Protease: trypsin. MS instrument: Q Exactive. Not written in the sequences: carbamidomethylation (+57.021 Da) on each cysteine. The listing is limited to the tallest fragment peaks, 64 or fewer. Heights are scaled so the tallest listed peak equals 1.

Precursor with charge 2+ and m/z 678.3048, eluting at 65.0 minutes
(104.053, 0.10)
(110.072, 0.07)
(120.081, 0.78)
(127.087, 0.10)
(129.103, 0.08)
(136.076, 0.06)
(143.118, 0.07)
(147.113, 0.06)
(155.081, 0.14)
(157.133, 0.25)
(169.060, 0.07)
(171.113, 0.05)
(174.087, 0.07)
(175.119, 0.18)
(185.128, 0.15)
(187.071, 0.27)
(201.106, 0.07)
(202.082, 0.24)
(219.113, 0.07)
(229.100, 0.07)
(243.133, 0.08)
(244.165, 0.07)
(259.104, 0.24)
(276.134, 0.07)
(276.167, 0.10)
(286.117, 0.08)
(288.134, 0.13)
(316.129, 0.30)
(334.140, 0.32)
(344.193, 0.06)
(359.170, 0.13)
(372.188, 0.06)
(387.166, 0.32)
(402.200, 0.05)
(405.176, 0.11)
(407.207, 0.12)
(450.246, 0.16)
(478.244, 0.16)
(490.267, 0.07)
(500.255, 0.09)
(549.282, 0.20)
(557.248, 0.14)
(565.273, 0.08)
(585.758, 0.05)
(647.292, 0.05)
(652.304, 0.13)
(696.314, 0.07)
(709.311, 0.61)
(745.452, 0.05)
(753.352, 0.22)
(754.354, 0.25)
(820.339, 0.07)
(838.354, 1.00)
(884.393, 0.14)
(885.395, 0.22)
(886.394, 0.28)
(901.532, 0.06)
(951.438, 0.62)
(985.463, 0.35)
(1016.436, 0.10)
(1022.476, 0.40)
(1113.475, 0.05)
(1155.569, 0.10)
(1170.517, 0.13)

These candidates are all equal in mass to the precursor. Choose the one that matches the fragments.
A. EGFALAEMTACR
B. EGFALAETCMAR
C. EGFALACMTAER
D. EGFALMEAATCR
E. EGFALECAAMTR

Option E, EGFALECAAMTR. The b and y ion matches total 7 for A, 7 for B, 7 for C, 7 for D and 12 for E.

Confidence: 0.99
Matched peaks: y7 (838.35); immonium F (120.08); y8 (951.44); y6 (709.31); y9 (1022.48); b4-H2O (387.17); b3 (334.14); b3-H2O (316.13); b2 (187.07); int AL-CO (157.13); y5 (549.28); y1 (175.12); y4 (478.24); int AL (185.13); y3 (407.21); b4 (405.18); immonium M (104.05); y2 (276.17); b5-H2O (500.26); int LE (243.13); int FA (219.11); int GFA (276.13); y7-H2O (820.34); b2-H2O (169.06)